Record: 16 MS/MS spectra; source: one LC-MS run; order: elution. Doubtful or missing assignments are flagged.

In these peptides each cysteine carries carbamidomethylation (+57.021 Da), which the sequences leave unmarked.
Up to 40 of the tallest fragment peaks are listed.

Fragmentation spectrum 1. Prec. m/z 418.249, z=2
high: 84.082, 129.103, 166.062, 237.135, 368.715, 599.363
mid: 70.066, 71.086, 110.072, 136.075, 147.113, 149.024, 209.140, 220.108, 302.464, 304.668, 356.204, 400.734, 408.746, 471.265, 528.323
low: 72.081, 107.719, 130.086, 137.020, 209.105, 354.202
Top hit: VHAQRPK 85%
Bonds covered: 4 of 6
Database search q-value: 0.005
Neutral mass: 834.483 Da
Order not shown by the fragments: Q4-P6
Fragment annotation: 70.066: P immonium, 72.081: V immonium, 84.082: K-NH3 immonium, 110.072: H immonium, 129.103: y1-H2O, 130.086: y1-NH3, 147.113: y1, 209.105: internal HA, 209.140: a2, 237.135: b2, 356.204: internal AQR, 368.715: y6++, 528.323: y4, 599.363: y5

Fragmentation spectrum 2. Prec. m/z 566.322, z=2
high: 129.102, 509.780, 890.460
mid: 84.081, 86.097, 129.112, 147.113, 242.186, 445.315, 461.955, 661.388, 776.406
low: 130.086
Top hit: IKNDTDKAVK 99%
Bonds covered: 6 of 9
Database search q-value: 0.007
Neutral mass: 1130.629 Da
Order not shown by the fragments: T5-D6, K7-V9
Fragment annotation: 84.081: K-NH3 immonium, 86.097: L/I immonium, 129.102: y1-H2O, 130.086: y1-NH3, 147.113: y1, 242.186: b2, 445.315: y4, 509.780: y9++, 661.388: y6, 776.406: y7, 890.460: y8

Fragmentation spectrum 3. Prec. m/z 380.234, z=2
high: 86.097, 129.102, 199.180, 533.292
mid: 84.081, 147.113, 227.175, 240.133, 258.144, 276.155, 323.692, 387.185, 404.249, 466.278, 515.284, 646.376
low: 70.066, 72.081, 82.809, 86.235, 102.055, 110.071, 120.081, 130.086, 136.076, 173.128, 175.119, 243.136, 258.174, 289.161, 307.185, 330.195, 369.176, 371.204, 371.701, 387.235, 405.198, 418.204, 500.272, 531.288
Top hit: IIGTVEK 60%
Neutral mass: 758.453 Da
Fragment annotation: 72.081: V immonium, 84.081: K-NH3 immonium, 86.097: L/I immonium, 102.055: E immonium, 129.102: y1-H2O, 130.086: y1-NH3, 147.113: y1, 199.180: a2, 227.175: b2, 258.144: y2-H2O, 276.155: y2, 323.692: y6++, 387.185: internal GTVE, 515.284: y5-H2O, 533.292: y5, 646.376: y6

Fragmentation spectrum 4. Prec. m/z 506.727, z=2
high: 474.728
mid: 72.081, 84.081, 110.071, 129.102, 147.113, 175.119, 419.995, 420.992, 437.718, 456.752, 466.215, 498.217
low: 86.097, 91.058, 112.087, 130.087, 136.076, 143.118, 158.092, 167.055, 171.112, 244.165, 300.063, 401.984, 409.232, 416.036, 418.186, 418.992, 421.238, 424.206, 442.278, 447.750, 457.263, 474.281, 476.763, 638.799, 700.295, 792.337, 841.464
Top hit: not identified
Neutral mass: 1011.439 Da

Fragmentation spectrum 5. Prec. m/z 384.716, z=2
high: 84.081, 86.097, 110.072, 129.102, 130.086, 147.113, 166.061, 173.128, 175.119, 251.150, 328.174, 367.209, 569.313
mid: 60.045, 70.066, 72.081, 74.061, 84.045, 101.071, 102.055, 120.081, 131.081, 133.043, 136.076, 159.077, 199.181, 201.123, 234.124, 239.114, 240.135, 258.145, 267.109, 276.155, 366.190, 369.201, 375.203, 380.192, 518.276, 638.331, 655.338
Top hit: no reliable match
Neutral mass: 767.417 Da

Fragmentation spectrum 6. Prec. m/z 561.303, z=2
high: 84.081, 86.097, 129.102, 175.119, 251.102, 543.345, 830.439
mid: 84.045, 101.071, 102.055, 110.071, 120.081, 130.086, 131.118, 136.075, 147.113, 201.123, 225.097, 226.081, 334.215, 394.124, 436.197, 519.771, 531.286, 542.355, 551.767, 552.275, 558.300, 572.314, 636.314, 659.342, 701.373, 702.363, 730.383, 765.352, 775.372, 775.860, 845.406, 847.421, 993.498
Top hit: KYEGIGPTTR 85%
Bonds covered: 4 of 9
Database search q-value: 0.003
Neutral mass: 1120.591 Da
Order not shown by the fragments: E3-I5, G6-T9
Fragment annotation: 84.045: E-H2O immonium, 84.081: K-NH3 immonium, 86.097: L/I immonium, 102.055: E immonium, 136.075: Y immonium, 175.119: y1, 531.286: y5, 830.439: y8, 993.498: y9

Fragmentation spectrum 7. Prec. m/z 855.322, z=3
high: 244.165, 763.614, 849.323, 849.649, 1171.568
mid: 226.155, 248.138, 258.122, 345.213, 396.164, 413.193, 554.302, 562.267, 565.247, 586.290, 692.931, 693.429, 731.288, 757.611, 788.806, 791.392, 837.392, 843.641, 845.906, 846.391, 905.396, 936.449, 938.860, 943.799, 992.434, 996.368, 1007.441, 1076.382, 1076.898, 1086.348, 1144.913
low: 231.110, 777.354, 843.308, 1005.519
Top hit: QFHCDGQDDCGDHSDEVGCTPK 99%
Bonds covered: 12 of 21
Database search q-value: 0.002
Neutral mass: 2562.944 Da
Order not shown by the fragments: Q1-F2, G6-D8, C10-D12, D15-V17, G18-C19, P21-K22
Fragment annotation: 226.155: y2-H2O, 244.165: y2, 248.138: a2, 258.122: b2-H2O, 345.213: y3, 396.164: b3-NH3, 413.193: b3, 562.267: y5, 565.247: y10++, 731.288: y13++, 763.614: y20+++, 788.806: y14++, 849.323: prec-H2O+++, 849.649: prec-NH3+++, 905.396: y8, 938.860: y17++, 943.799: b16-NH3++, 992.434: y9, 996.368: y18++, 1076.382: y19++, 1086.348: b9-NH3, 1144.913: y20++

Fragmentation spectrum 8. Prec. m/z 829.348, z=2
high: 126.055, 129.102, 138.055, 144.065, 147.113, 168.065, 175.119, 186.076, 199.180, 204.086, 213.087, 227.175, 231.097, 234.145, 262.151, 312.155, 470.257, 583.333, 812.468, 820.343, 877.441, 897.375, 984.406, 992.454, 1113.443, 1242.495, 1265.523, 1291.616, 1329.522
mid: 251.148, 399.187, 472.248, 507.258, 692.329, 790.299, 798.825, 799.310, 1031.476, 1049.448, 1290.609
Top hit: no peptide assigned
Neutral mass: 1656.681 Da
Some peaks fit a peptide that may have been co-isolated: ETVSEESDQM(ox)CLSK (2+), giving 147.113: y1, 231.097: b2, 234.145: y2, 507.258: y4, 897.375: y7, 984.406: y8, 1242.495: y10, 1329.522: y11

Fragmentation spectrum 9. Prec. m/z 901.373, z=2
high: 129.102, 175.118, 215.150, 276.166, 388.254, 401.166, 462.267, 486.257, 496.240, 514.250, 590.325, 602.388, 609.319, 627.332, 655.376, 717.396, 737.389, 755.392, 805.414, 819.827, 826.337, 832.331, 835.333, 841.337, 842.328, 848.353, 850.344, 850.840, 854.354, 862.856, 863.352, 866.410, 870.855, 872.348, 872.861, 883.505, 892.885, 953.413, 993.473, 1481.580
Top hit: none found
Neutral mass: 1800.731 Da

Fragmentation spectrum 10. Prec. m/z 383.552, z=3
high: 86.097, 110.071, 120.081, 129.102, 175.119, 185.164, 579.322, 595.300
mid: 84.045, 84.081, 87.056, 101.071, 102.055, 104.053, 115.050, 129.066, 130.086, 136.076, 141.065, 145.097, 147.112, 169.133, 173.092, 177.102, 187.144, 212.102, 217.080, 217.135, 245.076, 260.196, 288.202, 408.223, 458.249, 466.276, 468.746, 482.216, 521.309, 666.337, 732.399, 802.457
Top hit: IVGFNDSIRK 60%
Neutral mass: 1147.634 Da
Fragment annotation: 84.081: K-NH3 immonium, 86.097: L/I immonium, 87.056: N immonium, 120.081: F immonium, 129.102: y1-H2O, 130.086: y1-NH3, 147.112: y1, 185.164: a2, 468.746: y8++, 732.399: y6

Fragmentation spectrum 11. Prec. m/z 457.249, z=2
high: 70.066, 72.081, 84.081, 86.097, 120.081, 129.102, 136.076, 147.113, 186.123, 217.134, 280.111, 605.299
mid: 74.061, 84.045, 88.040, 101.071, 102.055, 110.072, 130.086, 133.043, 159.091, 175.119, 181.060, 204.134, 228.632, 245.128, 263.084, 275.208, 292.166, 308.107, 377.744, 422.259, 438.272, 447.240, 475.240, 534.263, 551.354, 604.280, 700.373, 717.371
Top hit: not identified
Neutral mass: 912.483 Da

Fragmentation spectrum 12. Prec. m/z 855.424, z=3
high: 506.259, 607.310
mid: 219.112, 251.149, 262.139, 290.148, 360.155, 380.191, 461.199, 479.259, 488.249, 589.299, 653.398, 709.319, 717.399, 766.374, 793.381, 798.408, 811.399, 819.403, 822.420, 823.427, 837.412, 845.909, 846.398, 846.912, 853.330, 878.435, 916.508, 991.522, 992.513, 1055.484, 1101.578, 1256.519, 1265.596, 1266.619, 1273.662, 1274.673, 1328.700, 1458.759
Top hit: unknown
Neutral mass: 2563.250 Da

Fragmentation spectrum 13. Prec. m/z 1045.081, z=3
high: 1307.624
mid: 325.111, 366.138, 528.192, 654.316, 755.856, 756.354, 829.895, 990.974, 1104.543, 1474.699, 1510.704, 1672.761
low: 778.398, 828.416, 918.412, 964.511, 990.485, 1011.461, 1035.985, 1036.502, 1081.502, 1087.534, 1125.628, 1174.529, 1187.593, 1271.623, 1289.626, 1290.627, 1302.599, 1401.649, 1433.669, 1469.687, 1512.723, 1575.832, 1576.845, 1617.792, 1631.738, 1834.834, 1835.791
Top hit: unknown
Neutral mass: 3132.221 Da

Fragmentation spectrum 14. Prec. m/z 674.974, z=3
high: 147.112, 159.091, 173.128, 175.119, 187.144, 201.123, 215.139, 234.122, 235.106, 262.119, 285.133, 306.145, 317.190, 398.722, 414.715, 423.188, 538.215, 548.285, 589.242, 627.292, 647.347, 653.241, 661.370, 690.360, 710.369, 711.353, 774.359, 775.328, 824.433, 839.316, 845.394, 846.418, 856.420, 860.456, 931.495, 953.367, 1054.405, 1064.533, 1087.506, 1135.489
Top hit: unassigned
Neutral mass: 2021.900 Da

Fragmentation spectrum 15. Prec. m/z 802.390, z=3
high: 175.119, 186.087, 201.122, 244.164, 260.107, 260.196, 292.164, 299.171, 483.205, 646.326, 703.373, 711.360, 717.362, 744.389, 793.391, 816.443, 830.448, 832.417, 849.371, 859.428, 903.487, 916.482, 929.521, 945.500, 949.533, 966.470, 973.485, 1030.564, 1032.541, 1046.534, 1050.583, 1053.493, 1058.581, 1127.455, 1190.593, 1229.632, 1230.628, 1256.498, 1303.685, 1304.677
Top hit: VSICDINAEEGEKLYHTLASR 60%
Neutral mass: 2404.148 Da
Fragment annotation: 175.119: y1, 793.391: y14-H2O++, 859.428: y15++, 973.485: y17++, 1053.493: y18++
Probably mixed in: NALICTVLASAGQQR (2+), giving 186.087: b2, 299.171: b3, 646.326: y6, 717.362: y7, 830.448: y8, 929.521: y9, 1030.564: y10, 1190.593: y11, 1303.685: y12

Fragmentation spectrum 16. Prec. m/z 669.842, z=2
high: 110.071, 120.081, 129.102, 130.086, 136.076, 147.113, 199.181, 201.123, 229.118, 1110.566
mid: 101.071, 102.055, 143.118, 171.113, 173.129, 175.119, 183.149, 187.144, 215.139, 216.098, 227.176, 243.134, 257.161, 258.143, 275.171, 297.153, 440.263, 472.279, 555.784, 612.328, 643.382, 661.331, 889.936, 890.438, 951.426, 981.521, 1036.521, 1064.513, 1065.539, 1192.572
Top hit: KQQNYAPAYQK 20% or TNDCFVTIALGK 10%
Another sequence also explains some of the peaks.
Neutral mass: 1337.669 Da
Fragment annotation, assuming the first: 101.071: Q immonium, 129.102: y1-H2O, 130.086: y1-NH3, 136.076: Y immonium, 147.113: y1, 257.161: b2, 258.143: y2-NH3, 275.171: y2, 661.331: prec-NH3++, 1036.521: a9, 1064.513: b9, 1192.572: b10

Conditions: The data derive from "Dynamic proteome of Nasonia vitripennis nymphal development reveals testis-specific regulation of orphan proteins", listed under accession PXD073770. Source organism: Nasonia vitripennis. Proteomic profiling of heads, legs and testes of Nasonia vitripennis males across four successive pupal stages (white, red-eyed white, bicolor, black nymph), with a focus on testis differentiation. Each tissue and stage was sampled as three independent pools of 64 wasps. Enzymatic digestion was performed using trypsin. Instrument used: Q Exactive HF.